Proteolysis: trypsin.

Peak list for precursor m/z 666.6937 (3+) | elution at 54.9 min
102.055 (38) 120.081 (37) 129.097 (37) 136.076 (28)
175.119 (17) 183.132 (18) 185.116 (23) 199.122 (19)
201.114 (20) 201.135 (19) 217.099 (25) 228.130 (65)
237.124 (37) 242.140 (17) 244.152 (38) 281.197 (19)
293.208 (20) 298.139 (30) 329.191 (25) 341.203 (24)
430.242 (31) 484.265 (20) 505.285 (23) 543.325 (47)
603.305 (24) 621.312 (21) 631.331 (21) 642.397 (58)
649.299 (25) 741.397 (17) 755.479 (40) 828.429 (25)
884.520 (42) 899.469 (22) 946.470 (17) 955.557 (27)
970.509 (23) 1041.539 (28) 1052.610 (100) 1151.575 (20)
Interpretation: VQLFTNNEPAEIVLTGPR
How sure: very strong
Mods: none
Error: +0.5 ppm
Share of listed intensity explained: 43%
Cleavages seen: 9 of 17
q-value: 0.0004
Observed mass: 1997.059 Da
Marked peaks:
ion	m/z
y1 +R	175.119
y3 +GP	329.191
y4 +T	430.242
y5 +L	543.325
y6 +V	642.397
y7 +I	755.479
y8 +E	884.520
y9 +A	955.557
y10 +P	1052.610
b8	946.470
int. EPA	298.139
immonium E	102.055
immonium F	120.081